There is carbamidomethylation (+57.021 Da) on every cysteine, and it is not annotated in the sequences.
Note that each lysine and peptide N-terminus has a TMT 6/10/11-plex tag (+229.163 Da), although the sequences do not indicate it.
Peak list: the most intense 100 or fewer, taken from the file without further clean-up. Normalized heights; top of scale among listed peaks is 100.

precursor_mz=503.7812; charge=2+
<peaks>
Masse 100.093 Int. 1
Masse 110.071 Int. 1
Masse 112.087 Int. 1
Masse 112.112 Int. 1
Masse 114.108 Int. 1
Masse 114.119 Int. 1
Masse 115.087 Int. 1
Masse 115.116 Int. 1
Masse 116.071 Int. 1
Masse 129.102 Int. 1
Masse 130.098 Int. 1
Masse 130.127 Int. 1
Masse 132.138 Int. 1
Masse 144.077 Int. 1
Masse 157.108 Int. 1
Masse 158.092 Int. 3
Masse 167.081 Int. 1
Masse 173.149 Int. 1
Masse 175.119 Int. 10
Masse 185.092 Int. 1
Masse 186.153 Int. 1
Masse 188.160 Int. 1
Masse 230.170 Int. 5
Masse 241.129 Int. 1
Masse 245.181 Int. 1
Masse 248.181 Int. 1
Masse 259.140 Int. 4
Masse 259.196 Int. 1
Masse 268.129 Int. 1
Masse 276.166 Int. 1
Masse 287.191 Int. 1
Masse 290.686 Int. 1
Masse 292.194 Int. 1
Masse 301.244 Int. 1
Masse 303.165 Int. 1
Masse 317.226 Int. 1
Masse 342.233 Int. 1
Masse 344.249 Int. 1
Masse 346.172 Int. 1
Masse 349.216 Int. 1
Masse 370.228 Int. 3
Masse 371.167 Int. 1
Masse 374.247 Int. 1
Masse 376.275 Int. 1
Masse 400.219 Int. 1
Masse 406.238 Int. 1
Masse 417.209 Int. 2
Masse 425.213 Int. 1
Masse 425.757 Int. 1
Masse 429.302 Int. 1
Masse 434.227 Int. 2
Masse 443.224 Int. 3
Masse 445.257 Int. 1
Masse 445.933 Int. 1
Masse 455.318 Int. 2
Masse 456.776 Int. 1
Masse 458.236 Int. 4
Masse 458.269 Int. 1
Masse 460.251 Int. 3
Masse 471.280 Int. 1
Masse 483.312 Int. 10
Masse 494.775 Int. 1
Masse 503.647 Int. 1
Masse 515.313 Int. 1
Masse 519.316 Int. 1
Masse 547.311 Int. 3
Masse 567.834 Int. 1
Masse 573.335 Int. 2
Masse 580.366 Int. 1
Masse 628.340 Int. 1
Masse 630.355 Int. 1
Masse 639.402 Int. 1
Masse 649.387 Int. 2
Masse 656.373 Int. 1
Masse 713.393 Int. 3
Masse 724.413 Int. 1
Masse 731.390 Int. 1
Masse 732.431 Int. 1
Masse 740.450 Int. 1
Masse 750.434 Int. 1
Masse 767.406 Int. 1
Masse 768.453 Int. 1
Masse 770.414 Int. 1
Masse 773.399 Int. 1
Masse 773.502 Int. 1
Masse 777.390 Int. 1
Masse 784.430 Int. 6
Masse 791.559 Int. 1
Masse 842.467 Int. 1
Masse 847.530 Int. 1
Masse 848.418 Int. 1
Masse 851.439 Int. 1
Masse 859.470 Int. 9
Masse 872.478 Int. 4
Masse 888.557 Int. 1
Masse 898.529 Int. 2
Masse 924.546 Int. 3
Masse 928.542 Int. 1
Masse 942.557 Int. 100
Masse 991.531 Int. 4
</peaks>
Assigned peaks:
175.12	y1+ +R
276.17	y2+ +T
460.25	y4+ +PS
573.34	y5+ +L
287.19	b1+ +G
434.23	b2+ +M(ox)
547.31	b3+ +L
731.39	b5+ +PS
157.11	y1-H2O+
158.09	y1-NH3+
259.14	y2-NH3+
346.17	y3-NH3+
443.22	y4-NH3+
656.37	y6-CH4SO+
370.23	b2-CH4SO+
483.31	b3-CH4SO+
580.37	b4-CH4SO+
259.20	a1+
519.32	a3+
494.78	precursor-H2O++
112.09	immonium R-NH3
230.17	cleaved tag
Match: GM(ox)LPSTR (confidence 99%)
Calculated monoisotopic mass: 1005.5480 Da
Precursor error: -0.2 ppm
Source protein: Large ribosomal subunit protein uL13 (rplM, Q99S51)
Location: 108-114
Species: Staphylococcus aureus

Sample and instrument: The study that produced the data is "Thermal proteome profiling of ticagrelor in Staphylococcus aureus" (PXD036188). Sample species: Staphylococcus aureus. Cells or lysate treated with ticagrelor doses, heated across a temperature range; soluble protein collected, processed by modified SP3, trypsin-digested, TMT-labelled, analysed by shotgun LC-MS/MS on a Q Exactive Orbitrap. Experimental condition: tmt mix: ticagrelor doses and temperatures (2D thermal proteome profiling). Digestion of the proteins employed trypsin. Recorded on Q Exactive.